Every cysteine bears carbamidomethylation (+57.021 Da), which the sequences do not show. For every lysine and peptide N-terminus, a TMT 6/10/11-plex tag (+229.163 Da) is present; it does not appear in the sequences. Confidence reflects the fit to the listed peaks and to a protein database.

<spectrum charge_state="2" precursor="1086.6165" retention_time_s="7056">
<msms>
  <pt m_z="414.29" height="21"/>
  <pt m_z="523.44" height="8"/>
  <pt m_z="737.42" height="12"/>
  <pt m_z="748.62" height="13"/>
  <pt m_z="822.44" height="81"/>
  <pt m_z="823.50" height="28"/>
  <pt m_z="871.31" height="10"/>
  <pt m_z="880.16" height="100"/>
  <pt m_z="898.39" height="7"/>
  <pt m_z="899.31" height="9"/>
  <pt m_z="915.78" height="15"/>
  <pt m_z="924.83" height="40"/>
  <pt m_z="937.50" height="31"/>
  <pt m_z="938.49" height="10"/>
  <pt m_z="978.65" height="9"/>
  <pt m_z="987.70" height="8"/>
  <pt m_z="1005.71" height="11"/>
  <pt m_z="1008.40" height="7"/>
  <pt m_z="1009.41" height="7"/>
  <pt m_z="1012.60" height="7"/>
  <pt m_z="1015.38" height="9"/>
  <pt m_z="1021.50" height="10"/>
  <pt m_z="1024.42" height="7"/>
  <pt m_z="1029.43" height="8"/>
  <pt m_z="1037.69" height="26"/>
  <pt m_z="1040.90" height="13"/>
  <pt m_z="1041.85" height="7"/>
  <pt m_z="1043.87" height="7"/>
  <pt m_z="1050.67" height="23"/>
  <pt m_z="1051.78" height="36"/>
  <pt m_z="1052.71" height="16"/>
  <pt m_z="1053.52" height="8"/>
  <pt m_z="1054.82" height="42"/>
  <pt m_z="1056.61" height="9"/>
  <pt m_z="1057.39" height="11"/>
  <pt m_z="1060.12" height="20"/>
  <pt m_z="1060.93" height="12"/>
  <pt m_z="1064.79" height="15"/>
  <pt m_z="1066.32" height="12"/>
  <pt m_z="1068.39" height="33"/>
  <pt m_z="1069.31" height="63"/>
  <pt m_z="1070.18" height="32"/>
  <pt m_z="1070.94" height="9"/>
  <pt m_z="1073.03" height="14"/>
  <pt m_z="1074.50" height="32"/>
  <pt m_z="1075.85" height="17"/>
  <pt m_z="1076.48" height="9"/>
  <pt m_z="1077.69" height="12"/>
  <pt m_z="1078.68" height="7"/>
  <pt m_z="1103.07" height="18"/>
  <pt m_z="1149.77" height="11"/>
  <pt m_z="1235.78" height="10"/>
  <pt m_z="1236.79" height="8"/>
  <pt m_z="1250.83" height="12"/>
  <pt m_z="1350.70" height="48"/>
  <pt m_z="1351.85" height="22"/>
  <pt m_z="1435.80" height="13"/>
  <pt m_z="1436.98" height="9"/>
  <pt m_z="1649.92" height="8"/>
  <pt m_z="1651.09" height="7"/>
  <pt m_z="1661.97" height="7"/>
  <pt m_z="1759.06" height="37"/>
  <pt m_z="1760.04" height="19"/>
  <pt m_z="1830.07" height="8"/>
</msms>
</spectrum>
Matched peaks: 880.16 y14²⁺, 822.44 y5, 1350.70 b11, 1759.06 y14, 937.50 y6, 823.50 y5 M+1, 1050.67 y7, 1351.85 b11 M+1, 414.29 b2, 1760.04 y14 M+1, 915.78 y15²⁺, 1435.80 y11, 1077.69 prec-H2O²⁺, 737.42 b5, 1250.83 y9, 1149.77 y8, 1235.78 b10, 938.49 y6 M+1, 1436.98 y11 M+1, 1649.92 b14, 1830.07 y15, 523.44 y2, 1236.79 b10 M+1, 1651.09 b14 M+1, 1661.97 y13
Peptide: LAPPEGQTVLDGLEFK, probability 99%
PTMs: only the fixed ones
Formula: C94[13C]8H164N20[15N]2O29
Calculated monoisotopic mass: 2171.2244 Da
Precursor error: -2.7 ppm
Cleavages seen: 10 of 15
Protein: Structural maintenance of chromosomes protein 2 (SMC2, O95347)
Organism: Homo sapiens
Residues the ladder does not order: P4-E5, G6-Q7, G12-E14, F15-K16

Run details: Derived from Homo sapiens. The study identifies LRMDA as a Commander (Retriever) binding protein that links Commander to RAB32, and tests its role in melanosome biogenesis and oculocutaneous albinism type 7. GFP-trap interactomes of GFP-LRMDA (wild type and point mutants) versus GFP in RPE1-hTERT cells, and of GFP-VPS26C in MNT1 melanocytes, were quantified with TMT multiplexed proteomics. The sample: material: GFP-trap pulldown from cultured cells; treatment: GFP-trap pull-down; method: TMT 10plex, high-pH fractionated, SPS-MS3, Proteome Discoverer result file. The protease here was trypsin. MS2 fragmentation method: CID. Fragments were measured at unit resolution, so match them within 0.5 m/z.